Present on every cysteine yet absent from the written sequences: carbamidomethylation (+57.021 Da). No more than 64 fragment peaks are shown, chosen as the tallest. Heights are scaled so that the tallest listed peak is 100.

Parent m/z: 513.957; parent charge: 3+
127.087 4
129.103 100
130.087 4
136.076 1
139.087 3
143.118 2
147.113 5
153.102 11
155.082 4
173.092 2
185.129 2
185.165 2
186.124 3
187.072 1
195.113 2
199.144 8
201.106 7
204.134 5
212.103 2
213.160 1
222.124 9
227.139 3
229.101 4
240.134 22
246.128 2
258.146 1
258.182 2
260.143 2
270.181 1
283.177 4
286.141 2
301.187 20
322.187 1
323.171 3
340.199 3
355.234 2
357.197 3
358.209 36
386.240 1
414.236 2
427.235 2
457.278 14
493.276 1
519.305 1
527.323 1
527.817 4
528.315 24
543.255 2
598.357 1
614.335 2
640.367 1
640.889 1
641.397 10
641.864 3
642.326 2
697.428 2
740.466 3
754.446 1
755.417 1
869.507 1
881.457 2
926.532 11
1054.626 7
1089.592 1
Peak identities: none made
Top candidate: no confident match

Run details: Proteins were digested with trypsin. Instrument = Q Exactive; fragmentation = HCD.